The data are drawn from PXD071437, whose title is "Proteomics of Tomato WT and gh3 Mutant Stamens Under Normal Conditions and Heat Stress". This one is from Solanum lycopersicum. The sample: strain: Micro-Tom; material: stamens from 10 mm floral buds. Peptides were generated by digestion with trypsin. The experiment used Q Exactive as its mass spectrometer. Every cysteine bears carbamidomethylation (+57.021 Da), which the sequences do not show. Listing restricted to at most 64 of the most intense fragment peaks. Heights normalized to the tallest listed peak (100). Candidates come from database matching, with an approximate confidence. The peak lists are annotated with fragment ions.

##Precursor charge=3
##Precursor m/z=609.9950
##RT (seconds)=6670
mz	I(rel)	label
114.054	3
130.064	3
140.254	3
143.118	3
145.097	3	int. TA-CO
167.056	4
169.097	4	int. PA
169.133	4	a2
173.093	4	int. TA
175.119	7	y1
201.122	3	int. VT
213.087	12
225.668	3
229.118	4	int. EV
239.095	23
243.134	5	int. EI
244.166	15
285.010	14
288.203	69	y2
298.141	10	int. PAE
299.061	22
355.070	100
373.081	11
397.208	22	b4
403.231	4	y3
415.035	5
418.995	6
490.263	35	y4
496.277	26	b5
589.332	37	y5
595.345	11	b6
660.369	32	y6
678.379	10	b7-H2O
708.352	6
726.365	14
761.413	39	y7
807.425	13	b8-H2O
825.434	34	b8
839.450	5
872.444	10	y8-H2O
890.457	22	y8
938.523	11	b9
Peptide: VPAEVVTEIETAVSDLR (0.99)
PTMs: none | Molecular formula: C79H134N20O29 | Monoisotopic mass: 1826.9626 Da | Mass error: +0.3 ppm | Intensity explained: 62% | Bonds covered: 12 of 16 | Protein: Heat shock 70 kDa protein, mitochondrial (LOC101244620, A0A3Q7FBU5) | Position in protein: 596-612 | Taxon: Solanum lycopersicum